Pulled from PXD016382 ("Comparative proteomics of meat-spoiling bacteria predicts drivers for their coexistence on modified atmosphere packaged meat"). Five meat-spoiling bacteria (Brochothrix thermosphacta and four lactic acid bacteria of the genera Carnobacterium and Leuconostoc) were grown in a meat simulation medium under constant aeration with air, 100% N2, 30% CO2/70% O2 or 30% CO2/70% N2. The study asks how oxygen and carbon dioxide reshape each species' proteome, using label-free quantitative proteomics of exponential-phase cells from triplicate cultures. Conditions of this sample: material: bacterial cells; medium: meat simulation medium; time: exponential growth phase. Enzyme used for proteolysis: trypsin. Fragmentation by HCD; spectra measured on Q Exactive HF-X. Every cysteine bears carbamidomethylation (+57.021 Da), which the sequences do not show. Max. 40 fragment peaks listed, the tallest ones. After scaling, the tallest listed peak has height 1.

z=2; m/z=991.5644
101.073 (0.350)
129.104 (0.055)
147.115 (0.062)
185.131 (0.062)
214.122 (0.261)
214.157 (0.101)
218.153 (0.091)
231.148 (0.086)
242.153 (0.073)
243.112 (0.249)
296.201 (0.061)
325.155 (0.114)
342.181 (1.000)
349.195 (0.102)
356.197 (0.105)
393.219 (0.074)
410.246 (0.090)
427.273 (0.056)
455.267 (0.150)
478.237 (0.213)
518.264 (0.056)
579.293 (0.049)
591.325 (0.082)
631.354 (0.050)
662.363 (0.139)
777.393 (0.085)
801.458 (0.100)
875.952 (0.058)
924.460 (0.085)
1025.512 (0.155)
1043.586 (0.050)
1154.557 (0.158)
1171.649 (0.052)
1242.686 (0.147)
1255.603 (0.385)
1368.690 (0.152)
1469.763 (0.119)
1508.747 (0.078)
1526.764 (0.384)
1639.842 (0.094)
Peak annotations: 101.073 imm(Q); 185.131 b2; 518.264 y4; 631.354 y5; 801.458 y7; 1043.586 y9; 1171.649 y10; 1242.686 y11
Proposed sequence: ALVTQNIAQEIGIIDIDR
Est. probability: 0.90
Alternatives: none
Elemental formula: C86H148N24O29; Theoretical neutral mass: 1981.0844 Da; Error: +15.0 ppm; Protein's organism: Carnobacterium divergens; Precursor neutral mass: 1981.114 Da; Termini: one end was not made by the enzyme